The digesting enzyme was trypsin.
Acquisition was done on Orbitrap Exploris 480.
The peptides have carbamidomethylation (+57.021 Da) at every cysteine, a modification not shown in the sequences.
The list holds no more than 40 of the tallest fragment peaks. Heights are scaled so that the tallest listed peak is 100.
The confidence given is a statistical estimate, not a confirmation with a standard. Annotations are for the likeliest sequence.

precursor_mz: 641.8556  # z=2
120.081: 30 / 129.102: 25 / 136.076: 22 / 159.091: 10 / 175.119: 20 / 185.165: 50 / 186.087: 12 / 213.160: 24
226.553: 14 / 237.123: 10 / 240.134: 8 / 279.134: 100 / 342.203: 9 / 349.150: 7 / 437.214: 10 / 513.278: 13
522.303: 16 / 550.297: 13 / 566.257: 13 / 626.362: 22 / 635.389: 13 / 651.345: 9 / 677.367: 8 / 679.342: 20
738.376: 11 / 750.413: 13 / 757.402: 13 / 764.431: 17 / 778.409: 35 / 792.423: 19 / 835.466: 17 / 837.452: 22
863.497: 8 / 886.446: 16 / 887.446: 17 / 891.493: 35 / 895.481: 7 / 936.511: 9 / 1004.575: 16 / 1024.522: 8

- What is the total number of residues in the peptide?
  Its length is 11 residues.

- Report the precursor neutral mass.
  That works out to 1281.697 Da: (m/z − 1.00728) × 2.

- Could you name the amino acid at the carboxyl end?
  Y, that is, tyrosine.

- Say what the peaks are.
  279.13 y2; 185.17 a2; 778.41 b7; 891.49 b8; 213.16 b2; 136.08 Imm-Y; 1004.58 b9; 750.41 a7; 437.21 internal LADH; 342.20 b3; 863.50 a8

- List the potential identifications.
  IVELADHILPY
Conf.: very strong, 99%

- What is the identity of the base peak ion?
  The peak at m/z 279.134 is assigned to y2, which represents the last 2 residues (PY), charge 1+.

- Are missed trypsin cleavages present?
  Zero.